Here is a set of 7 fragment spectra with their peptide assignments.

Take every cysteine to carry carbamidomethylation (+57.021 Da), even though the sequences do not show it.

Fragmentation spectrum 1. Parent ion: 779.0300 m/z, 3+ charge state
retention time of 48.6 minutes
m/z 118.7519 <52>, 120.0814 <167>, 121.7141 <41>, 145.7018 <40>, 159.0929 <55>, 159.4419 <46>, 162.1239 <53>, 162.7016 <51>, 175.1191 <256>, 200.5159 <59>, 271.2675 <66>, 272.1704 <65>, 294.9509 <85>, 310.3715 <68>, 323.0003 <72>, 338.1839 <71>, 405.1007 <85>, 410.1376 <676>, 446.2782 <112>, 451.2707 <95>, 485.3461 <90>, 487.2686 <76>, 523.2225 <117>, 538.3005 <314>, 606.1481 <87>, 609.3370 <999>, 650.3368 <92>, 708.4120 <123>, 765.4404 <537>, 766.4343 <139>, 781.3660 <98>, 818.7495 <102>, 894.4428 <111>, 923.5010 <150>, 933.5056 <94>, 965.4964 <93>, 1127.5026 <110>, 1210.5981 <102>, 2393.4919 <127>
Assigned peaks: y1 (175.1191); y2 (338.1839); y3 (451.2707); y4 (538.3005); y5 (609.3370); y6 (708.4120); y7 (765.4404); y9 (923.5010); b3 (410.1376); b4 (523.2225); immonium F (120.0814)
Putative peptide: DFM(+15.99)IQGGDFVNGDGTGVASIYR, probability 0.90

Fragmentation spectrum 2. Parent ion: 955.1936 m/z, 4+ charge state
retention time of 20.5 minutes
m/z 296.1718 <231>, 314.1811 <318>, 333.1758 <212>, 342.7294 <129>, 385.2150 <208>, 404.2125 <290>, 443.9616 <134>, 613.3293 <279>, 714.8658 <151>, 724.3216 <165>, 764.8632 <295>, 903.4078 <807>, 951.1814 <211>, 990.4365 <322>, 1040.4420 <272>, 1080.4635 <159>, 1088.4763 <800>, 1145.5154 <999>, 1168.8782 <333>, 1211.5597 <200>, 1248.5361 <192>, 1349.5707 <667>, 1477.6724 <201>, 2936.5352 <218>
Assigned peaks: y3 (333.1758); y4 (404.2125); y9 (903.4078); y10 (990.4365); y13 (1349.5707); y14 (1477.6724); y21(2+) (1088.4763); b3 (314.1811); b4 (385.2150); b6 (613.3293); b14(2+) (764.8632); b3-18 (296.1718)
Putative peptide: GKQAEVANQETKEDLPAENGETKTEESPASDEAGEK with an M+1 precursor, probability 0.90

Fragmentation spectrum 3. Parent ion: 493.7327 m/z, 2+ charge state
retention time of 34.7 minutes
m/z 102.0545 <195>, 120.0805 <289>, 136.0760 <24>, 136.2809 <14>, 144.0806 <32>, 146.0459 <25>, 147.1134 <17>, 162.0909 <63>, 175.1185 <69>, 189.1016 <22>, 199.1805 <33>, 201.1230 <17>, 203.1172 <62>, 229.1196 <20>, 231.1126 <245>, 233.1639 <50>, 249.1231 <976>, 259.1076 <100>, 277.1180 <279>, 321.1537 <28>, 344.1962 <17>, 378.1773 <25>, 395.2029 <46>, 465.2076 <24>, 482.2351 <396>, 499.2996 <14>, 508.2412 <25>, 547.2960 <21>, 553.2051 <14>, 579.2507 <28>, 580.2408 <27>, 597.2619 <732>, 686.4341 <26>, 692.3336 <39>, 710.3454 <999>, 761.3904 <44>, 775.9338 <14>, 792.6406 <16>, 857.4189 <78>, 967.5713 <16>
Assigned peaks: y1 (175.1185); y3 (395.2029); y4 (482.2351); y5 (597.2619); y6 (710.3454); y7 (857.4189); b2 (277.1180); y2-17 (321.1537); y3-17 (378.1773); y4-17 (465.2076); y5-18 (579.2507); y5-17 (580.2408); y6-18 (692.3336); b2-18 (259.1076); a1 (102.0545); a2 (249.1231); int(LD-28) (201.1230); int(LD) (229.1196); immonium F (120.0805); immonium Y (136.0760)
Putative peptide: (+42.01)-SFLDSGYR, probability 0.99

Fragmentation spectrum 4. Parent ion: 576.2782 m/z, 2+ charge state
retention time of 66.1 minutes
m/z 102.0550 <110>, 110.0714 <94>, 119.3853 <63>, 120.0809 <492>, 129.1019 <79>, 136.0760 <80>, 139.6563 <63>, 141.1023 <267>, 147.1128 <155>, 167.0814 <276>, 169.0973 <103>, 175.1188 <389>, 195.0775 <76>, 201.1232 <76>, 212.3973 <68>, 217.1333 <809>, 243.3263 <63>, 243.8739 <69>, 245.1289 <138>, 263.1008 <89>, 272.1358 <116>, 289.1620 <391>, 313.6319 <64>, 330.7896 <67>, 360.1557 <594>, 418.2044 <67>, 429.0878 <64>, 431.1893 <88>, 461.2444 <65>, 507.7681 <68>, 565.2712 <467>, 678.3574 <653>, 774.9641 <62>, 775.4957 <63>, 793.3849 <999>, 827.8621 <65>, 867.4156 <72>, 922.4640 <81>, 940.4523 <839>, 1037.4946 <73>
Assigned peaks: y1 (175.1188); y2 (289.1620); y3 (418.2044); y4 (565.2712); y5 (678.3574); y6 (793.3849); y7 (940.4523); y2-17 (272.1358); int(PF-28) (217.1333); int(PF) (245.1289); int(FD) (263.1008); int(PFD) (360.1557); immonium E (102.0550); immonium F (120.0809)
Putative peptide: (+43.01)-APFDLFENR, probability 0.99

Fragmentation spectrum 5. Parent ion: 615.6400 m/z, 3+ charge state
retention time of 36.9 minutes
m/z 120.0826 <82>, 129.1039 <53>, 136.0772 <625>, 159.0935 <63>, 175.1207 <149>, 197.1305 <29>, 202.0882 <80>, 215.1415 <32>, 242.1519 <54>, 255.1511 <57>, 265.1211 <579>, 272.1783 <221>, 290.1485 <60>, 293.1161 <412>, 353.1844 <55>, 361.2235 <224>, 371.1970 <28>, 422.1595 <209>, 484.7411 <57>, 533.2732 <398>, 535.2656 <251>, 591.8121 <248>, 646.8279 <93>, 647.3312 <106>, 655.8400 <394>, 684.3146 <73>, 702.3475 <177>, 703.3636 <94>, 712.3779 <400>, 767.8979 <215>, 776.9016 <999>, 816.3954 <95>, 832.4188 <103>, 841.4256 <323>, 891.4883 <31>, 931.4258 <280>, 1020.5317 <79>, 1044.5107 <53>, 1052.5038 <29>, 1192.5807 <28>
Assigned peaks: y6 (684.3146); y9(2+) (484.7411); y10(2+) (535.2656); y11(2+) (591.8121); y12(2+) (655.8400); y13(2+) (712.3779); y14(2+) (776.9016); y15(2+) (841.4256); b2 (293.1161); b3 (422.1595); y10-17 (1052.5038); y12-18(2+) (646.8279); y12-17(2+) (647.3312); y13-18(2+) (703.3636); y14-18(2+) (767.8979); y15-18(2+) (832.4188); b8-17 (931.4258); a2 (265.1211); immonium Y (136.0772)
Putative peptide: YQ(+0.98)ELQITAGRHGDDLK, probability 0.90

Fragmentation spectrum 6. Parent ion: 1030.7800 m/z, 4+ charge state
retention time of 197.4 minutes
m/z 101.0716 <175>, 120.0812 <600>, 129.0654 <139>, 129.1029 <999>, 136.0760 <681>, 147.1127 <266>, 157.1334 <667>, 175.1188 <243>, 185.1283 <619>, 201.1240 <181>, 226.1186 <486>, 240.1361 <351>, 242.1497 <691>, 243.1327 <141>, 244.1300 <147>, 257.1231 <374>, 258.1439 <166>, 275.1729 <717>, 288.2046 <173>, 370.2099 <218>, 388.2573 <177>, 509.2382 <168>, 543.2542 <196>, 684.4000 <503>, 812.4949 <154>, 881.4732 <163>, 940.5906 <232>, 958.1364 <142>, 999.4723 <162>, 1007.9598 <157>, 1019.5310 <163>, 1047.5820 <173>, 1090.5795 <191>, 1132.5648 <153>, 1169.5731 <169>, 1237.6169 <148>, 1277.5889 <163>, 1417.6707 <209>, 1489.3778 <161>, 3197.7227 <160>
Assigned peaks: y1 (147.1127); y2 (275.1729); y3 (388.2573); y7 (684.4000); y8 (812.4949); y9 (940.5906); y21(2+) (1237.6169); b2 (185.1283); b9 (1019.5310); b10 (1090.5795); y1-18 (129.1029); y2-17 (258.1439); a2 (157.1334); int(GPA) (226.1186); int(PAA) (240.1361); int(IQDW) (543.2542); immonium Q (101.0716); immonium Y (136.0760)
Putative peptide: LASYLDKVQ(+0.98)ALEEANNDLENKIQDWYDKKGPAAIQK, probability 0.85

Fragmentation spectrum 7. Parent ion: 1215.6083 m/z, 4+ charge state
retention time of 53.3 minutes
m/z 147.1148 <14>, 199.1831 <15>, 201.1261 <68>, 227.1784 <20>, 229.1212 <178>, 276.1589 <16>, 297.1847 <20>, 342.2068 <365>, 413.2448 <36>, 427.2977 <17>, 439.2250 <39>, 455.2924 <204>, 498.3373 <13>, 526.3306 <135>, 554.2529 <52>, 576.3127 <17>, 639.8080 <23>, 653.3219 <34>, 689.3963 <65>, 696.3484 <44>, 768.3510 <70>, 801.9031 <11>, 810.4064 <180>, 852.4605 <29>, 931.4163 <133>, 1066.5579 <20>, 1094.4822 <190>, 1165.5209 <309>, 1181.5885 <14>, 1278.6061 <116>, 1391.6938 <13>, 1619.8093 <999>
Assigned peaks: y1 (147.1148); y2 (276.1589); y3 (439.2250); y4 (554.2529); y5 (653.3219); y6 (768.3510); y7 (931.4163); y8 (1094.4822); y9 (1165.5209); y10 (1278.6061); y10(2+) (639.8080); y11 (1391.6938); y11(2+) (696.3484); y13 (1619.8093); y13(2+) (810.4064); int(LI-28) (199.1831); int(DL-28) (201.1261); int(LI) (227.1784); int(DL) (229.1212); int(DLI) (342.2068); int(DLLI) (455.2924)
Putative peptide: (+42.01)-IKKFIQENIFGICPHMTEDNKDLIQGKDLLIAYYDVDYEK, probability 0.90

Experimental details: The sample under study is from Homo sapiens. Protease for the digest: trypsin. Fragmented using HCD.